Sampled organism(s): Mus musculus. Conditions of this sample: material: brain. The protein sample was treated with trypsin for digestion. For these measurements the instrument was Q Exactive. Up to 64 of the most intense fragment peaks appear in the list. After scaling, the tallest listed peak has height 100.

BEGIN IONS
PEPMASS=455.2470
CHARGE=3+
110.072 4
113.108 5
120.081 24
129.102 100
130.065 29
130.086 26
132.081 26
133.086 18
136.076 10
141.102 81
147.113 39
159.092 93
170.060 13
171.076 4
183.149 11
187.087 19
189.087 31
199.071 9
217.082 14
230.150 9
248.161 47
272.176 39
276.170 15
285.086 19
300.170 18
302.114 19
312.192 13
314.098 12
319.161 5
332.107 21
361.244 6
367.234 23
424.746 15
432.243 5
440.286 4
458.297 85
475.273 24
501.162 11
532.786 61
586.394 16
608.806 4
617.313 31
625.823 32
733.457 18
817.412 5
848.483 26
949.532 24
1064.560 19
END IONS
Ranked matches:
1) LWDTDFKPITK, firm, 99%
Modified residues: none; Calculated monoisotopic mass: 1362.7184 Da; Explained intensity: 77%; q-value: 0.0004; Taxon: Mus musculus; Precursor neutral mass: 1362.719 Da
Fragment ions: 147.11 (y1), 248.16 (y2), 361.24 (y3), 458.30 (y4), 586.39 (y5), 733.46 (y6), 367.23 (y6(2+)), 848.48 (y7), 424.75 (y7(2+)), 949.53 (y8), 475.27 (y8(2+)), 1064.56 (y9), 532.79 (y9(2+)), 625.82 (y10(2+)), 300.17 (b2), 129.10 (y1-18), 130.09 (y1-17), 230.15 (y2-18), 440.29 (y4-18), 617.31 (y10-17(2+)), 272.18 (a2), 189.09 (internal-DT-28), 199.07 (internal-DT-18), 217.08 (internal-DT), 276.17 (internal-FK), 302.11 (internal-WD), 312.19 (internal-PIT), 314.10 (internal-DTD-18), 332.11 (internal-DTD), 120.08 (immonium F), 159.09 (immonium W)